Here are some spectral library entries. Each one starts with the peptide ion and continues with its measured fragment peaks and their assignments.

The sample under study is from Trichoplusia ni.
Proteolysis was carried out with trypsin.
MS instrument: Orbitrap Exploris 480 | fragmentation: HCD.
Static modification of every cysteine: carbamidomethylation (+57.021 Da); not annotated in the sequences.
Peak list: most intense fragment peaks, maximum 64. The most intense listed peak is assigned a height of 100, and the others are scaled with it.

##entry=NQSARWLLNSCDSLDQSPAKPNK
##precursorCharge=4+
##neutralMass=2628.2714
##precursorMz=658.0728
| # | mz | RelativeIntensity | Ion |
| :--- | :--- | :--- | :--- |
| 1 | 129.102 | 50 | y1-H2O |
| 2 | 130.065 | 14 |  |
| 3 | 132.071 | 13 |  |
| 4 | 132.076 | 58 |  |
| 5 | 133.043 | 19 | imm C(cam) |
| 6 | 147.113 | 14 | y1 |
| 7 | 159.091 | 12 | imm W |
| 8 | 169.097 | 9 | int(PA) |
| 9 | 209.056 | 12 |  |
| 10 | 212.103 | 11 | int(PN) |
| 11 | 226.082 | 38 | b2-NH3 |
| 12 | 228.134 | 10 | int(LN) |
| 13 | 236.077 | 10 |  |
| 14 | 243.108 | 39 | b2 |
| 15 | 244.094 | 11 | int(DQ) |
| 16 | 255.197 | 9 |  |
| 17 | 261.155 | 11 | y2 |
| 18 | 261.763 | 10 |  |
| 19 | 266.639 | 9 |  |
| 20 | 276.065 | 12 | int(CD) |
| 21 | 297.192 | 32 | int(PAK) |
| 22 | 327.700 | 16 | y6++ |
| 23 | 340.198 | 11 | y3-H2O |
| 24 | 341.184 | 15 | y3-NH3 |
| 25 | 345.085 | 10 | int(SCD-H2O) |
| 26 | 358.208 | 100 | y3 |
| 27 | 363.096 | 17 | int(SCD) |
| 28 | 371.216 | 18 | y7++ |
| 29 | 397.700 | 19 |  |
| 30 | 411.698 | 11 |  |
| 31 | 477.140 | 12 | int(NSCD) |
| 32 | 486.303 | 20 | y4 |
| 33 | 492.759 | 14 | y9++ |
| 34 | 549.665 | 9 |  |
| 35 | 557.280 | 16 | b5 |
| 36 | 568.285 | 11 |  |
| 37 | 592.818 | 24 | y11++ |
| 38 | 614.342 | 14 |  |
| 39 | 636.386 | 11 |  |
| 40 | 649.830 | 14 |  |
| 41 | 650.330 | 33 | y12++ |
| 42 | 654.393 | 95 | y6 |
| 43 | 678.248 | 9 |  |
| 44 | 727.428 | 16 |  |
| 45 | 730.347 | 25 | y13++ |
| 46 | 741.424 | 55 | y7 |
| 47 | 742.416 | 15 |  |
| 48 | 743.356 | 19 | b6 |
| 49 | 773.862 | 22 | y14++ |
| 50 | 790.726 | 10 |  |
| 51 | 822.388 | 18 |  |
| 52 | 830.888 | 31 | y15++ |
| 53 | 841.469 | 16 |  |
| 54 | 852.459 | 9 | y8-NH3 |
| 55 | 853.459 | 12 |  |
| 56 | 856.444 | 30 | b7 |
| 57 | 869.486 | 23 | y8 |
| 58 | 941.526 | 12 | a8 |
| 59 | 952.496 | 11 | b8-NH3 |
| 60 | 969.526 | 29 | b8 |
| 61 | 984.512 | 37 | y9 |
| 62 | 1097.600 | 14 | y10 |
| 63 | 1184.634 | 11 | y11 |
| 64 | 1290.597 | 9 |  |
END
Match confidence: confident, 99%

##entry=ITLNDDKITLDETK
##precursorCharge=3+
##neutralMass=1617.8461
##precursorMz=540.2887
| # | mz | RelativeIntensity | Ion |
| :--- | :--- | :--- | :--- |
| 1 | 120.081 | 15 |  |
| 2 | 120.292 | 8 |  |
| 3 | 124.506 | 6 |  |
| 4 | 129.102 | 36 | y1-H2O |
| 5 | 130.087 | 7 | y1-NH3 |
| 6 | 142.122 | 17 |  |
| 7 | 147.113 | 24 | y1 |
| 8 | 148.458 | 9 |  |
| 9 | 187.144 | 74 | a2 |
| 10 | 211.143 | 9 |  |
| 11 | 215.139 | 30 | b2 |
| 12 | 223.155 | 62 |  |
| 13 | 225.595 | 6 |  |
| 14 | 235.971 | 6 |  |
| 15 | 248.161 | 19 | y2 |
| 16 | 251.150 | 70 |  |
| 17 | 282.548 | 7 |  |
| 18 | 294.181 | 8 |  |
| 19 | 294.403 | 6 |  |
| 20 | 327.131 | 13 |  |
| 21 | 345.105 | 10 | int(NDD) |
| 22 | 359.193 | 10 | y3-H2O |
| 23 | 492.231 | 9 | y4 |
| 24 | 504.317 | 47 |  |
| 25 | 577.273 | 13 |  |
| 26 | 605.315 | 11 | y5 |
| 27 | 637.805 | 8 | y11-NH3++ |
| 28 | 638.849 | 15 |  |
| 29 | 646.324 | 25 | y11++ |
| 30 | 702.863 | 21 | y12++ |
| 31 | 706.361 | 43 | y6 |
| 32 | 753.390 | 30 | y13++ |
| 33 | 819.446 | 17 | y7 |
| 34 | 830.441 | 100 |  |
| 35 | 943.522 | 10 |  |
| 36 | 1062.561 | 13 | y9 |
| 37 | 1176.607 | 7 |  |
| 38 | 1177.591 | 15 | y10 |
| 39 | 1185.180 | 7 |  |
| 40 | 1291.642 | 13 | y11 |
END
Match confidence: confident, 99%

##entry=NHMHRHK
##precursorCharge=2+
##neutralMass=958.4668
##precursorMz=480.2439
| # | mz | RelativeIntensity | Ion |
| :--- | :--- | :--- | :--- |
| 1 | 129.102 | 12 | y1-H2O |
| 2 | 130.086 | 10 | y1-NH3 |
| 3 | 147.113 | 11 | y1 |
| 4 | 156.077 | 9 |  |
| 5 | 166.061 | 9 |  |
| 6 | 179.093 | 9 |  |
| 7 | 193.108 | 7 |  |
| 8 | 207.087 | 11 |  |
| 9 | 217.072 | 5 |  |
| 10 | 224.114 | 19 | a2 |
| 11 | 235.082 | 77 | b2-NH3 |
| 12 | 252.109 | 96 | b2 |
| 13 | 266.161 | 10 | y2-H2O |
| 14 | 269.106 | 9 | int(HM) |
| 15 | 277.140 | 6 |  |
| 16 | 284.172 | 12 | y2 |
| 17 | 294.168 | 7 | int(HR) |
| 18 | 312.177 | 6 |  |
| 19 | 359.171 | 14 |  |
| 20 | 364.163 | 8 |  |
| 21 | 365.138 | 6 | b3-H2O |
| 22 | 366.123 | 7 | b3-NH3 |
| 23 | 383.148 | 15 | b3 |
| 24 | 390.162 | 4 |  |
| 25 | 393.190 | 10 |  |
| 26 | 398.674 | 6 | b6-NH3++ |
| 27 | 399.167 | 6 |  |
| 28 | 407.188 | 9 | b6++ |
| 29 | 407.679 | 23 |  |
| 30 | 414.214 | 8 |  |
| 31 | 414.706 | 5 | y6-NH3++ |
| 32 | 416.192 | 26 |  |
| 33 | 419.205 | 8 |  |
| 34 | 419.701 | 5 |  |
| 35 | 423.218 | 36 | y6++ |
| 36 | 425.208 | 6 | int(MHR) |
| 37 | 428.211 | 22 |  |
| 38 | 440.272 | 16 | y3 |
| 39 | 443.218 | 4 |  |
| 40 | 449.238 | 13 |  |
| 41 | 454.208 | 15 |  |
| 42 | 462.722 | 17 |  |
| 43 | 463.215 | 21 |  |
| 44 | 471.236 | 15 | prec-H2O++ |
| 45 | 471.727 | 45 | prec-NH3++ |
| 46 | 520.207 | 4 | b4 |
| 47 | 559.320 | 7 | y4-H2O |
| 48 | 560.303 | 8 | y4-NH3 |
| 49 | 562.267 | 6 | int(HMHR) |
| 50 | 577.332 | 68 | y4 |
| 51 | 580.277 | 19 |  |
| 52 | 634.286 | 5 |  |
| 53 | 659.284 | 6 | b5-NH3 |
| 54 | 676.310 | 11 | b5 |
| 55 | 677.304 | 4 |  |
| 56 | 690.362 | 7 |  |
| 57 | 691.347 | 11 | y5-NH3 |
| 58 | 694.320 | 5 |  |
| 59 | 708.372 | 100 | y5 |
| 60 | 717.336 | 5 |  |
| 61 | 718.352 | 6 |  |
| 62 | 813.373 | 5 | b6 |
| 63 | 814.353 | 10 |  |
| 64 | 831.380 | 23 |  |
END
Match confidence: probable, 90%

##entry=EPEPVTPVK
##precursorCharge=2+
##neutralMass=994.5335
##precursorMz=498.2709
| # | mz | RelativeIntensity | Ion |
| :--- | :--- | :--- | :--- |
| 1 | 129.066 | 17 |  |
| 2 | 129.102 | 70 | y1-H2O |
| 3 | 130.050 | 11 |  |
| 4 | 130.086 | 69 | y1-NH3 |
| 5 | 147.113 | 100 | y1 |
| 6 | 167.082 | 19 |  |
| 7 | 169.134 | 18 |  |
| 8 | 181.097 | 45 |  |
| 9 | 195.076 | 32 |  |
| 10 | 197.129 | 18 |  |
| 11 | 209.092 | 34 | b2-H2O |
| 12 | 213.087 | 39 |  |
| 13 | 215.138 | 10 |  |
| 14 | 227.103 | 9 | b2 |
| 15 | 231.097 | 43 |  |
| 16 | 240.134 | 16 |  |
| 17 | 241.082 | 45 |  |
| 18 | 241.118 | 9 |  |
| 19 | 244.093 | 18 |  |
| 20 | 258.144 | 39 |  |
| 21 | 259.093 | 20 |  |
| 22 | 273.639 | 8 |  |
| 23 | 276.155 | 31 |  |
| 24 | 286.152 | 20 |  |
| 25 | 298.176 | 20 | int(PVT) |
| 26 | 315.130 | 12 |  |
| 27 | 320.157 | 10 |  |
| 28 | 320.706 | 31 | y6++ |
| 29 | 326.170 | 16 | int(EPV) |
| 30 | 338.136 | 14 | b3-H2O |
| 31 | 343.234 | 53 | y3 |
| 32 | 347.193 | 22 |  |
| 33 | 397.213 | 14 |  |
| 34 | 433.186 | 13 |  |
| 35 | 444.282 | 27 | y4 |
| 36 | 458.226 | 17 |  |
| 37 | 464.745 | 15 |  |
| 38 | 476.234 | 19 |  |
| 39 | 506.261 | 11 |  |
| 40 | 520.262 | 14 |  |
| 41 | 520.761 | 20 |  |
| 42 | 529.268 | 45 |  |
| 43 | 543.353 | 10 | y5 |
| 44 | 546.268 | 9 |  |
| 45 | 552.262 | 9 | b5 |
| 46 | 552.759 | 20 |  |
| 47 | 561.267 | 53 |  |
| 48 | 585.810 | 52 |  |
| 49 | 590.279 | 28 |  |
| 50 | 601.244 | 11 |  |
| 51 | 617.809 | 29 |  |
| 52 | 621.303 | 10 |  |
| 53 | 639.308 | 39 |  |
| 54 | 640.402 | 54 | y6 |
| 55 | 646.299 | 10 |  |
| 56 | 650.335 | 13 |  |
| 57 | 682.327 | 9 |  |
| 58 | 751.438 | 19 | y7-H2O |
| 59 | 782.378 | 15 |  |
| 60 | 786.347 | 18 |  |
| 61 | 846.379 | 13 |  |
| 62 | 895.468 | 9 |  |
| 63 | 911.438 | 9 |  |
| 64 | 1024.504 | 11 |  |
END
Match confidence: probable, 90%